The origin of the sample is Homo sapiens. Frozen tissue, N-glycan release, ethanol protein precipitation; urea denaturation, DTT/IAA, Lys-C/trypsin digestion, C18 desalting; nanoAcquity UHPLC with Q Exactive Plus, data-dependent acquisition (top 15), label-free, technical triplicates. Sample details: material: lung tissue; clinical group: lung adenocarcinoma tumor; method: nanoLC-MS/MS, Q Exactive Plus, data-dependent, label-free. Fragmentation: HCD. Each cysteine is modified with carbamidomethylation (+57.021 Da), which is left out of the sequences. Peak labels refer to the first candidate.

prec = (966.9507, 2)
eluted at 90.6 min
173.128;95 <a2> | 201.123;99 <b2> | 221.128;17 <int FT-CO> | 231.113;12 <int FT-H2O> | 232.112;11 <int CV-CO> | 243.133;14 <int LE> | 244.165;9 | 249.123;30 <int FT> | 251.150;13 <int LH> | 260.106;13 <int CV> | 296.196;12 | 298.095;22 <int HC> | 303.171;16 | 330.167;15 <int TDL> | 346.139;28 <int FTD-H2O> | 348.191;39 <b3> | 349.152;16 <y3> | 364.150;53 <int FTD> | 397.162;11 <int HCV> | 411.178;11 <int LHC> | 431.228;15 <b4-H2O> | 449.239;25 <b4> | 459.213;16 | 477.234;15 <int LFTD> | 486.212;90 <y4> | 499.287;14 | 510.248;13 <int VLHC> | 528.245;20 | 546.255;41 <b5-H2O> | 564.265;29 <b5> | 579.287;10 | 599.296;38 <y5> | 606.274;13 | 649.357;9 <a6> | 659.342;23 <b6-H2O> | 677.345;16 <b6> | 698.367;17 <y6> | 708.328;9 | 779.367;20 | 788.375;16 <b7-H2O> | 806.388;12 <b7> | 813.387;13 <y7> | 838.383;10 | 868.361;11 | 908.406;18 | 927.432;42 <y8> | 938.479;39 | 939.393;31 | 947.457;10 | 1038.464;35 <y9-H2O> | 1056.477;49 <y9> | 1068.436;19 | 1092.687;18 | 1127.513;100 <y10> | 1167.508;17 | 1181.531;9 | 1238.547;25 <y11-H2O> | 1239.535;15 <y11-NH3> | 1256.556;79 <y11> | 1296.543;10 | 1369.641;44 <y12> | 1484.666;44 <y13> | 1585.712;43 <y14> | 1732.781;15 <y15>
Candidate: SLFTDLEAENDVLHCVA, very high
Modified residues: only the fixed ones
Chemical formula: C83H129N21O30S
Calculated mass: 1931.8935 Da
Cleavages seen: 13 of 16